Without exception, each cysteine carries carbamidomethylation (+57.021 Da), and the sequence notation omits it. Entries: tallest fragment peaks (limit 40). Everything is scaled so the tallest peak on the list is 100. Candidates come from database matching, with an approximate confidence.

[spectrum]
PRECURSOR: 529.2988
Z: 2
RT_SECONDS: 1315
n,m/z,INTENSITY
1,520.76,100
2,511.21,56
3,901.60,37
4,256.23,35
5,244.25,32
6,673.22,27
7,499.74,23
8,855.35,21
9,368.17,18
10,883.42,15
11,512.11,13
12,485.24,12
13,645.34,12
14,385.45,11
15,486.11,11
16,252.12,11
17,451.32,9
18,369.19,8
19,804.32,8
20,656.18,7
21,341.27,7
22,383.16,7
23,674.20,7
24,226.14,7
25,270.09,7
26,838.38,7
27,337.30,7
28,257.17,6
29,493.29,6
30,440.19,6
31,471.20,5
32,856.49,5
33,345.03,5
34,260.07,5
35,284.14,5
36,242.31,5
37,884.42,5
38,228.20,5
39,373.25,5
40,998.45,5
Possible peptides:
- RPGAGAYPLR | 90%
Mods: none
Chemical formula: C47H76N16O12
Mass error: +0.2 ppm
Explained intensity: 33%
Bonds covered: 4 of 9
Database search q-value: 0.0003
Species: Bacillus subtilis
Neutral mass: 1056.583 Da
Labelled peaks:
* 226.14 = a(2)+
* 270.09 = y(2)-H2O+
* 368.17 = y(3)-NH3+
* 385.45 = y(3)+
* 451.32 = y(9)++
* 493.29 = b(6)-NH3+
* 645.34 = a(7)+
* 656.18 = b(7)-NH3+
* 673.22 = b(7)+
* 674.20 = b(7)+ isotope
* 804.32 = y(8)+
* 855.35 = a(9)+
* 883.42 = b(9)+
* 901.60 = y(9)+

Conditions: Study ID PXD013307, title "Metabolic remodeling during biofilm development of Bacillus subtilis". This one is from Bacillus subtilis subsp. subtilis NCIB 3610 = ATCC 6051 = DSM 10. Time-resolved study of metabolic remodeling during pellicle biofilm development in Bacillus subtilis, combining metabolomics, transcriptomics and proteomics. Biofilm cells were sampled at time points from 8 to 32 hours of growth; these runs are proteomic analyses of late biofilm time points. Conditions of this sample: strain: NCIB 3610; material: pellicle biofilm cells; time: 28 h. The digesting enzyme was trypsin. The technique used to fragment the peptides was HCD. Expect fragment mass errors of up to 0.5 m/z.